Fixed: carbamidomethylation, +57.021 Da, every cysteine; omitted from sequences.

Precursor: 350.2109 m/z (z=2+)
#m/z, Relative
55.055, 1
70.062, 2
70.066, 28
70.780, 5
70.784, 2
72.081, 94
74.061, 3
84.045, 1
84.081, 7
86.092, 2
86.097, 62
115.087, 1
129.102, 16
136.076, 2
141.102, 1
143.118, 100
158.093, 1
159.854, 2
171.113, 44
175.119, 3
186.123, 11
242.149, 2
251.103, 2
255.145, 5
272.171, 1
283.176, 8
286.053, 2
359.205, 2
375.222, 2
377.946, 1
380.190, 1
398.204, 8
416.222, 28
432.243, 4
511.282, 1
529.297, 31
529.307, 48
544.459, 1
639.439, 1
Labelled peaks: 175.119 y1; 272.171 y2; 359.205 y3; 416.222 y4; 529.307 y5; 171.113 b2; 158.093 y1-NH3; 255.145 y2-NH3; 143.118 a2; 70.066 immonium P; 72.081 immonium V; 86.097 immonium L/I
Top candidate: AVLGSPR
Match probability: 0.98
Modified residues: none; Formula: C30H54N10O9; Mass error: -0.4 ppm; Explained intensity: 77%; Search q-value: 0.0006; Taxon: Homo sapiens; Observed mass: 698.407 Da

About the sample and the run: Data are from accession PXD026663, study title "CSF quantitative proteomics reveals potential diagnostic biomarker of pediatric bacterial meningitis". The sample comes from Homo sapiens. Experimental condition: material: cerebrospinal fluid. The sample was digested using trypsin. Acquisition was done on Q Exactive. Fragments with a clear isotope pattern were recalculated as singly charged ions.